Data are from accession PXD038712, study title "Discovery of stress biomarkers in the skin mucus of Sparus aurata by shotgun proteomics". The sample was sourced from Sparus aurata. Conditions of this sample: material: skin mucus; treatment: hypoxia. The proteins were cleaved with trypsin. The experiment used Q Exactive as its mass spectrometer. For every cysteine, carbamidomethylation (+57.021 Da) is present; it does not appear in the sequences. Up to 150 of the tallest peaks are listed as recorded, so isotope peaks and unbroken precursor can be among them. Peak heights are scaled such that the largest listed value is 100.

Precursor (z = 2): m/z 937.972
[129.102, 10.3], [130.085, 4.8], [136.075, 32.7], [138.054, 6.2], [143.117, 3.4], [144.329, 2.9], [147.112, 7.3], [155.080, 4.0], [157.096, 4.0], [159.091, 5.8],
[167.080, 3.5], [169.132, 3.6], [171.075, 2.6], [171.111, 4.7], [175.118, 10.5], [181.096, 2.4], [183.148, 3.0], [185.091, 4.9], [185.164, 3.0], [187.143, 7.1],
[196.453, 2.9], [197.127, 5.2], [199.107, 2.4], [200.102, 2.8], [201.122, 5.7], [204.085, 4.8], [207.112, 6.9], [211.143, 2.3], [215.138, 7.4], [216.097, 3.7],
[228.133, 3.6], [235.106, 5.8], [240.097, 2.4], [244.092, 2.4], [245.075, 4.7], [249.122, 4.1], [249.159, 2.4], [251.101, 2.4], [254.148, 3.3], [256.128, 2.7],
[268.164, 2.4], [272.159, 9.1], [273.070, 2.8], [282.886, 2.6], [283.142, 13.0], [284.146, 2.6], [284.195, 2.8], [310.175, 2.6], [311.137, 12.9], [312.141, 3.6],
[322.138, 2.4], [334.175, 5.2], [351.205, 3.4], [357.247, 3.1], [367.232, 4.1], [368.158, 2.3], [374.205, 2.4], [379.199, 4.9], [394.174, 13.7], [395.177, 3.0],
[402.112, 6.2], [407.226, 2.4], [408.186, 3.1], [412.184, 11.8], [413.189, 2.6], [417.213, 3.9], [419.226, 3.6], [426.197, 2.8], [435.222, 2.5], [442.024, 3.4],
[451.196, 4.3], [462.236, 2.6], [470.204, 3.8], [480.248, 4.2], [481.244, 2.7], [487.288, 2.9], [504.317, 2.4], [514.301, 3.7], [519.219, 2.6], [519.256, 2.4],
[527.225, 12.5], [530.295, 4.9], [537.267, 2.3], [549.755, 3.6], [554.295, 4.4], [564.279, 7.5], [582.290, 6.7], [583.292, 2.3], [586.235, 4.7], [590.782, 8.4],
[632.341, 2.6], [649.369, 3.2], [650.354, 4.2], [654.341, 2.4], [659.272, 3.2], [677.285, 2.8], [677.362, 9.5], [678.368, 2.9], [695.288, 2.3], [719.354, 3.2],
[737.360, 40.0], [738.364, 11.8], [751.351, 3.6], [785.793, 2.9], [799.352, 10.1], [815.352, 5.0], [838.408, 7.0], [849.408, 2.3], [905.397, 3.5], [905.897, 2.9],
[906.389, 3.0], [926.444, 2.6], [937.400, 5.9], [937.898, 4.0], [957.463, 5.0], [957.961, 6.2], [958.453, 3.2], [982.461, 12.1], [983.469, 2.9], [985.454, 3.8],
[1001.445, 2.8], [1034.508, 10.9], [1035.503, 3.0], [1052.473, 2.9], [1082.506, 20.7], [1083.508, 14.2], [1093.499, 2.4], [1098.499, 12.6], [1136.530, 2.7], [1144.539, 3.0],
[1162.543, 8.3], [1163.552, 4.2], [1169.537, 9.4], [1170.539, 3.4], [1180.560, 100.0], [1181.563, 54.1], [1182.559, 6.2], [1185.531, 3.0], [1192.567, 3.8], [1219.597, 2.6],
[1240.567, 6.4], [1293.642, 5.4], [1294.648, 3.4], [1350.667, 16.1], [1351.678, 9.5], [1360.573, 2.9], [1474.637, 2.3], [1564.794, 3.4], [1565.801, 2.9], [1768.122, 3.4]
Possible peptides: {"YFTLGLPTGSTPLGCYK": "near certain"}
Monoisotopic mass: 1873.9284 Da
Cleavages seen: 12 of 16
Protein: Glucosamine-6-phosphate isomerase (GNPDA1, A0A671WXN5)
Species: Sparus aurata
Measured neutral mass: 1873.929 Da
Order taken from the database: Y1-F2, P7-T8, G9-S10, P12-L13
Fragment ions: 1180.560 (y11) | 1181.563 (y11 isotope) | 737.360 (y6) | 136.075 (Imm-Y) | 1350.667 (y13) | 394.174 (b3-H2O) | 283.142 (a2) | 311.137 (b2) | 527.225 (y4) | 982.461 (y9) | 412.184 (b3) | 738.364 (y6 isotope) | 129.102 (y1-H2O) | 677.362 (b6-H2O) | 1351.678 (y13 isotope) | 272.159 (internal-TLG) | 590.782 (y11++) | 1162.543 (y11-H2O) | 564.279 (b5-H2O) | 215.138 (internal-TL) | 147.112 (y1) | 187.143 (internal-TL-CO) | 838.408 (y7) | 582.290 (b5) | 1182.559 (y11 2nd isotope) | 1293.642 (y12) | 197.127 (internal-TL-H2O) | 130.085 (y1-NH3) | 171.111 (internal-LG) | 554.295 (a5) | 1163.552 (y11-H2O isotope) | 249.122 (internal-FT) | 470.204 (y3) | 419.226 (internal-FTLG) | 312.141 (b2 isotope) | 1294.648 (y12 isotope) | 1564.794 (y15) | 143.117 (internal-LG-CO) | 254.148 (internal-TLG-H2O) | 183.148 (internal-LP-CO) | 395.177 (b3-H2O isotope) | 678.368 (b6-H2O isotope) | 1565.801 (y15 isotope) | 983.469 (y9 isotope) | 284.195 (internal-LGL) | 256.128 (internal-PTG) | 310.175 (y2) | 284.146 (a2 isotope) | 413.189 (b3 isotope) | 181.096 (internal-PT-H2O) | 268.164 (internal-GLP) | 199.107 (internal-PT) | 211.143 (internal-LP) | 583.292 (b5 isotope)